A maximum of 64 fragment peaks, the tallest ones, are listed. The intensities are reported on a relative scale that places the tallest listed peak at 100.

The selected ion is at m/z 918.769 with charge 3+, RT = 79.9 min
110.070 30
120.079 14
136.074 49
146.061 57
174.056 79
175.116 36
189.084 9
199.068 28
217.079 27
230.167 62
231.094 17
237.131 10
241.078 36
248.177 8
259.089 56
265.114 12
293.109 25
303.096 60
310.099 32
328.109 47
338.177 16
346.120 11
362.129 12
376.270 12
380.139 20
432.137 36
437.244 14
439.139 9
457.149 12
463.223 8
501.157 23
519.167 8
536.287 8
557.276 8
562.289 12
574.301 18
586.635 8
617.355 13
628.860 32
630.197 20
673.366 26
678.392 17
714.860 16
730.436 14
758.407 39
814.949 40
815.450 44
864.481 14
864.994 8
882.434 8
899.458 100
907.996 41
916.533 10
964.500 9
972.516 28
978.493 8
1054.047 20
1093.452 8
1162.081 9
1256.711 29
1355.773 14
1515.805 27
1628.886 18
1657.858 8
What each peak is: y_1 +R = 175.116, y_2 +Y = 338.177, y_3 +V = 437.244, y_4 +H = 574.301, y_5 +V = 673.366, y_7 +PE = 899.458, y_8 +K(tmt) = 1256.711, y_8²⁺ = 628.860, y_9 +V = 1355.773, y_9²⁺ = 678.392, y_10 +C(cam) = 1515.805, y_10²⁺ = 758.407, y_11 +L = 1628.886, y_11²⁺ = 814.949, y_12²⁺ +V = 864.481, y_13²⁺ +S = 907.996, y_14²⁺ +E = 972.516, y_15²⁺ +Y = 1054.047, y_17²⁺ +SE = 1162.081, b_1 +(ac)-M = 174.056, b_2 +E = 303.096, b_3 +E = 432.137, b_4 +S = 519.167, y_4-NH3 = 557.276, y_7-NH3 = 882.434, b_4-H2O = 501.157, b_5-H2O = 630.197, a_1 = 146.061, ES-CO internal = 189.084, ES-H2O internal = 199.068, ES internal = 217.079, EE-CO internal = 231.094, VH internal = 237.131, EE-H2O internal = 241.078, EE internal = 259.089, EY-CO internal = 265.114, EY internal = 293.109, EES-H2O internal = 328.109, EES internal = 346.120, SEY-H2O internal = 362.129, SEY internal = 380.139, PEVH internal = 463.223, PEVHV internal = 562.289, C(cam)VK(tmt) internal = 617.355, LC(cam)VK(tmt) internal = 730.436, imm. H = 110.070, imm. Y = 136.074, intact tag = 230.167, y_11²⁺ isotope = 815.450
Match: (ac)-MEESEYESVLC(cam)VK(tmt)PEVHVYR - 99%
Mods: acetylation on the N-terminus, carbamidomethylation on C11 and a TMT 6/10/11-plex tag on K13 | Share of listed intensity explained: 89% | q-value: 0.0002 | Precursor neutral mass: 2753.285 Da

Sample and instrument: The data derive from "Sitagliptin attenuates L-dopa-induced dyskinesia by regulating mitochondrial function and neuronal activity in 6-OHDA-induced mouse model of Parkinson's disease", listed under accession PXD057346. The biological source of the sample is Mus musculus. The peptides result from digestion with trypsin. MS/MS on Orbitrap Exploris 240, fragmentation by HCD.